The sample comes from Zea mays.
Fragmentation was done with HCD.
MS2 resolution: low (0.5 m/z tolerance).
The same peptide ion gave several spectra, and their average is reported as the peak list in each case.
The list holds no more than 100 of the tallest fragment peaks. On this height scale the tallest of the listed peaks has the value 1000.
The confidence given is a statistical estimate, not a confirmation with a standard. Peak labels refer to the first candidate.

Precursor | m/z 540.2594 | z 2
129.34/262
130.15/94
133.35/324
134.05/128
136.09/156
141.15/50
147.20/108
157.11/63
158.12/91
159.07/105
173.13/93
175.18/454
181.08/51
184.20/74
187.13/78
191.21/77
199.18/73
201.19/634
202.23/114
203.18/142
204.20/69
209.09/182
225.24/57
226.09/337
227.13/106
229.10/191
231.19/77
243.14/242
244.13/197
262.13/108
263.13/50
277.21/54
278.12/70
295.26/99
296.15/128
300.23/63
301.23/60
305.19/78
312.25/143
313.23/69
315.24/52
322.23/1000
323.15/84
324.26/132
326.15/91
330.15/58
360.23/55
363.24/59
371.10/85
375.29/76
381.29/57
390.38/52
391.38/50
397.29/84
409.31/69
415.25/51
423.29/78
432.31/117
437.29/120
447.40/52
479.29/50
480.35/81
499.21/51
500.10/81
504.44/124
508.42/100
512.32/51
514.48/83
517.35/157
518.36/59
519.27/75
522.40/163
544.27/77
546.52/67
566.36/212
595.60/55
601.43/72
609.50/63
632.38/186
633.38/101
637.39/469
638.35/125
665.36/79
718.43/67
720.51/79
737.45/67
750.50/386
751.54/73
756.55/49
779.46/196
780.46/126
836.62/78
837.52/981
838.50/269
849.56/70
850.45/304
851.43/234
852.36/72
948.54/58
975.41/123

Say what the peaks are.
175.18 (y1) | 322.23 (y2) | 437.29 (y3) | 566.36 (y4) | 637.39 (y5) | 750.50 (y6) | 837.52 (y7) | 243.14 (b2) | 330.15 (b3) | 514.48 (b5) | 158.12 (y1-NH3) | 948.54 (y8-NH3) | 225.24 (b2-H2O) | 226.09 (b2-NH3) | 312.25 (b3-H2O) | 638.35 (y5 isotope) | 751.54 (y6 isotope) | 838.50 (y7 isotope)

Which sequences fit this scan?
1. NQSLAEDFR	confident

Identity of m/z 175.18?
m/z 175.18 corresponds to y1, i.e. the last residue (R), charge 1+.

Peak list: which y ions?
y1, y2, y3, y4, y5, y6 and y7.

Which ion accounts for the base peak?
Identity of m/z 322.23: y2 - the last 2 residues (FR), charge 1+.